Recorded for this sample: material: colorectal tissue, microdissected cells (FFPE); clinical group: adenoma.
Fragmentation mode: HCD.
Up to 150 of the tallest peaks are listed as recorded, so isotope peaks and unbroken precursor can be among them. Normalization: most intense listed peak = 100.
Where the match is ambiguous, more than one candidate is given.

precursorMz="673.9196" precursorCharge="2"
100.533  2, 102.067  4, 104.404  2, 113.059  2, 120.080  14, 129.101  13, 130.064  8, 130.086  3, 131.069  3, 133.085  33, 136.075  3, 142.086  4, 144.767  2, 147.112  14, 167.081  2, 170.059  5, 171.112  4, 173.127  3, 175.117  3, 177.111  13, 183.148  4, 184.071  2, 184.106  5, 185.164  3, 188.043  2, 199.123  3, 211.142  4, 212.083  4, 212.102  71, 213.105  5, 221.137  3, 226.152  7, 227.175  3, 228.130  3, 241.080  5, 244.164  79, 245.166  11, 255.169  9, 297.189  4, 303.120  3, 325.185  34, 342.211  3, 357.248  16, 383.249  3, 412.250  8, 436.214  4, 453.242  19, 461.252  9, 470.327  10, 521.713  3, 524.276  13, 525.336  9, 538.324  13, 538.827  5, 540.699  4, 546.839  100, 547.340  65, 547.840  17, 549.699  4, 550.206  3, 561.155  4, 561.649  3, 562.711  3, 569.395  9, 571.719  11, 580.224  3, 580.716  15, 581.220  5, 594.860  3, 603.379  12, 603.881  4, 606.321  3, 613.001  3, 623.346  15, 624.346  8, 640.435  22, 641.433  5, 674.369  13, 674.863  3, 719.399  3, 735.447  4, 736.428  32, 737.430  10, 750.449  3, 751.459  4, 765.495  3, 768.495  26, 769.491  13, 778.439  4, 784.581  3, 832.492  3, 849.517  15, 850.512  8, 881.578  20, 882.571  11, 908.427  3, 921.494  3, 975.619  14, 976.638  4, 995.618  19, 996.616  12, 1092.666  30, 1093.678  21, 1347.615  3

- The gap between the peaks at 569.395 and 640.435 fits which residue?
  The step is 71.040; alanine (A) has residue mass 71.037 and matches it.

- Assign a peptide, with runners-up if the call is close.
  (ac)-VLPNIQAVLLPK
Match probability: 99%

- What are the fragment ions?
  129.101: y1-H2O; 130.086: y1-NH3; 142.086: b1; 147.112: y1; 171.112: int(AV); 183.148: int(LP-CO); 184.106: int(PN-CO); 211.142: int(LP); 212.102: int(PN); 213.105: int(PN) isotope; 226.152: y2-H2O; 227.175: a2; 244.164: y2; 245.166: y2 isotope; 255.169: b2; 325.185: int(LPN); 357.248: y3; 412.250: int(IQAV); 453.242: int(PNIQ); 470.327: y4; 524.276: int(PNIQA); 538.324: y10-NH3++; 538.827: y10-NH3++ isotope; 546.839: y10++; 547.340: y10++ isotope; 547.840: y10++ 2nd isotope; 569.395: y5; 594.860: y11-NH3++; 603.379: y11++; 603.881: y11++ isotope; 623.346: int(PNIQAV); 624.346: int(PNIQAV) isotope; 640.435: y6; 641.433: y6 isotope; 750.449: a7; 751.459: y7-NH3; 768.495: y7; 778.439: b7; 881.578: y8; 995.618: y9; 996.616: y9 isotope; 1092.666: y10; 1093.678: y10 isotope

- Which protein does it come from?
  Histone H2A type 1-A (H2AC1, Q96QV6), residues 108 to 119; the same sequence is also encoded elsewhere (other genes: 12).

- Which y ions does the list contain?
  y1, y2, y3, y4, y5, y6, y7, y8, y9, y10 and y11.

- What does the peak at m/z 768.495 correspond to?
  The peak at m/z 768.495 comes from y7, that is, the last 7 residues (QAVLLPK), charge 1+.

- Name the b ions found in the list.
  b1, b2 and b7.